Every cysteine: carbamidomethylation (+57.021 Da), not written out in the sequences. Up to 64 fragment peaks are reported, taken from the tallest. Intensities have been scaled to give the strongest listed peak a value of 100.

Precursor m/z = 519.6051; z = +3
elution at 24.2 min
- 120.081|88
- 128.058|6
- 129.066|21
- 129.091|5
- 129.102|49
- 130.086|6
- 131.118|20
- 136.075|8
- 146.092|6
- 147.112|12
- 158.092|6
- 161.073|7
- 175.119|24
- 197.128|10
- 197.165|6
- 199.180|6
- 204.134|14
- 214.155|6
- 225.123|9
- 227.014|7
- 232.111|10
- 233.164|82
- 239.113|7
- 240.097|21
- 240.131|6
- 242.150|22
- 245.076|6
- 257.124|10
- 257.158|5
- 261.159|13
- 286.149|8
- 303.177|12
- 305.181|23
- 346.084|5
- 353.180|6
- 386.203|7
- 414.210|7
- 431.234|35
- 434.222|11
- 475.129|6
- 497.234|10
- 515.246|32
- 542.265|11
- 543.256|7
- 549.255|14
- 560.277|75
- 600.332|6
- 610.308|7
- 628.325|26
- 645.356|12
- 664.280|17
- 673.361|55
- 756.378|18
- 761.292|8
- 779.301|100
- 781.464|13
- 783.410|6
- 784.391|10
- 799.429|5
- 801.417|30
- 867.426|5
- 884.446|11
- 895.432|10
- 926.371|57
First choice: KQEELQQLEQQR (99%)
Calculated mass: 1555.7954 Da
Matched intensity: 46%
From protein: Plectin (PLEC, Q15149)
Precursor neutral mass: 1555.793 Da
Residues the ladder does not order: K1-Q2
Assignments: b2-H2O++ at 120.08, y4 at 560.28, y5 at 673.36, y3 at 431.23, b4 at 515.25, y6 at 801.42, b5 at 628.33, y1 at 175.12, LQ internal at 242.15, b6 at 756.38, y2 at 303.18, y4-H2O at 542.27, b7 at 884.45, y6-NH3 at 784.39, QQ internal at 257.12, b4-H2O at 497.23, y2-NH3 at 286.15, y4-NH3 at 543.26, y3-NH3 at 414.21, b3 at 386.20, LQ-CO internal at 214.16, y6-H2O at 783.41, b2-NH3 at 240.13, y1-NH3 at 158.09, a5 at 600.33, b2 at 257.16, b7-NH3 at 867.43
Probable second peptide in the scan: LFDDDETGK (2+), giving y1 at 147.11, y2 at 204.13, b2 at 261.16, y3 at 305.18, y4 at 434.22, y6 at 664.28, y7 at 779.30, y8 at 926.37

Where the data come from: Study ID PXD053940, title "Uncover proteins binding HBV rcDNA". The sample is from Homo sapiens. Conditions of this sample: strain: HepG2-NTCP-K7; material: cell extract; time: 5 min; extract: streptavidin bead pull-down, urea elution. Protease: trypsin. Spectra from Orbitrap Exploris 480, fragmentation method HCD.